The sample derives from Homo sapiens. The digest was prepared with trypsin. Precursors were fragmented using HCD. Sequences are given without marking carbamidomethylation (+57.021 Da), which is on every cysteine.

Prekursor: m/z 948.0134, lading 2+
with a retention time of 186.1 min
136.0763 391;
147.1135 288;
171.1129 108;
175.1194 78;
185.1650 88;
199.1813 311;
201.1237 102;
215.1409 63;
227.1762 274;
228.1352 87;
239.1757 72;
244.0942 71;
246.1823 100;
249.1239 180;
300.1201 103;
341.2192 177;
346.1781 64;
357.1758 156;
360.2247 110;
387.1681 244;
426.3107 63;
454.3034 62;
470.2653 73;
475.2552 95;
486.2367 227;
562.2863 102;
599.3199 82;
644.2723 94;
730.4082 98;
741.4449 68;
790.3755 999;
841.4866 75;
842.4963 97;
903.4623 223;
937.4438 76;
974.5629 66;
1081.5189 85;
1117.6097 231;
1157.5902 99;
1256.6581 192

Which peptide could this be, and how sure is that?
LIYSTSITLLPMSN[Deamidated]NVK
Posterior probability: 90%
Close rivals: LIYSTSITLLPMSNN[Deamidated]VK (5%)

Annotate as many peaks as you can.
136.0763,immonium Y
147.1135,y1
199.1813,a2
201.1237,int SI
215.1409,int IT
227.1762,b2
246.1823,y2
360.2247,y3
475.2552,y4
562.2863,y5
644.2723,int PMSN[Deamidated]NV
790.3755,y7
903.4623,y8
974.5629,b9-H2O
1117.6097,y10

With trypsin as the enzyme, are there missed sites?
No missed cleavages.